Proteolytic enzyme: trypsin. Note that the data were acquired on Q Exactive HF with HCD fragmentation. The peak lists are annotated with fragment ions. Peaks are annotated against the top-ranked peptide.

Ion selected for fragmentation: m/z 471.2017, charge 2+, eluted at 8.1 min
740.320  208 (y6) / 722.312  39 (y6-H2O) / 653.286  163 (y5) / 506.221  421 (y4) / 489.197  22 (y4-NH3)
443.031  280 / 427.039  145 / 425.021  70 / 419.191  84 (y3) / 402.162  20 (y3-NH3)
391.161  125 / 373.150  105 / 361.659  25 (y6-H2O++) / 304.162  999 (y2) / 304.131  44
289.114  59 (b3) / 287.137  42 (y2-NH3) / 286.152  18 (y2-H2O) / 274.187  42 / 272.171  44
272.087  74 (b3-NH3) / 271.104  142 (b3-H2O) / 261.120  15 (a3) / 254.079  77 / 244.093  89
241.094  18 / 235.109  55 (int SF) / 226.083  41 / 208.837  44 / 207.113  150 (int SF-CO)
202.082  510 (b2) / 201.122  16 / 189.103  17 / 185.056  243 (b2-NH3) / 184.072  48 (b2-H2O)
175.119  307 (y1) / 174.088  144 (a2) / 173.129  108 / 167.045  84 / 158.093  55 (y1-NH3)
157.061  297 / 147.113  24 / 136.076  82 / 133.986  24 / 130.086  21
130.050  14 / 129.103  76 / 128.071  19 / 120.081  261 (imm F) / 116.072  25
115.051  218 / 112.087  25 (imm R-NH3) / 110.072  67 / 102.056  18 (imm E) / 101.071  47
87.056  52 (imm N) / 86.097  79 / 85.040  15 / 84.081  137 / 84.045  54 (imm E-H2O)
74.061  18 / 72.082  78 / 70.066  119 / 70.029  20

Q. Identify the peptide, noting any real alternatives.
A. SNSFSDER
Confidence: firm